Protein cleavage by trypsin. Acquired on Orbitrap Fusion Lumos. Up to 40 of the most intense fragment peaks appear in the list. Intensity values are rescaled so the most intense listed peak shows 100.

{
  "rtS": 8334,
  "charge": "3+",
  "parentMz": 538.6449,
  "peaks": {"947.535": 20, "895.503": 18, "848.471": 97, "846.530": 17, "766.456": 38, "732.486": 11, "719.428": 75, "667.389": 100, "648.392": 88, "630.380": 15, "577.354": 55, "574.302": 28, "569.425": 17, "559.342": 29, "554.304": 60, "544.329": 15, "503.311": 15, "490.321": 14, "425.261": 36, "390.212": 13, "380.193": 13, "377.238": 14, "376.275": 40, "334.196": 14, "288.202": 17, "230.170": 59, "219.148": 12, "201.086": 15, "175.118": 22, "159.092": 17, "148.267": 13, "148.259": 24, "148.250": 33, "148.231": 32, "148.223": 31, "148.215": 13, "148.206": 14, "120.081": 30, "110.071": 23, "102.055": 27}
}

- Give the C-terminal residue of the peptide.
  Arginine [R].

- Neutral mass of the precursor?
  Taking the proton mass 1.00728 off the m/z and then multiplying by 3 gives 1612.913 Da.

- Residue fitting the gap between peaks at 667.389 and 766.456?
  Delta = 99.067; match: valine (V) (residue mass 99.068).

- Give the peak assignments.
  102.055 imm(E)
110.071 imm(H)
120.081 imm(F)
175.118 y1
201.086 internal AE
230.170 tag ion
288.202 y2
334.196 y5 2+
377.238 b1
380.193 internal LEH
425.261 y3
490.321 b2
554.304 y4
559.342 b3-H2O
577.354 b3
630.380 b4-H2O
648.392 b4
667.389 y5
719.428 b5
766.456 y6
848.471 b6
895.503 y7
947.535 b7

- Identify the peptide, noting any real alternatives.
  [TMT6plex]-FLSAAEVLEHLR
Assignment confidence: confident, 99%

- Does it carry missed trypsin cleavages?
  Zero.

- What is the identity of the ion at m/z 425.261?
  The identity of the m/z 425.261 peak is y3: the last 3 residues (HLR), charge 1+.

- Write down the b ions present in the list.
  b1, b2, b3, b4, b5, b6 and b7.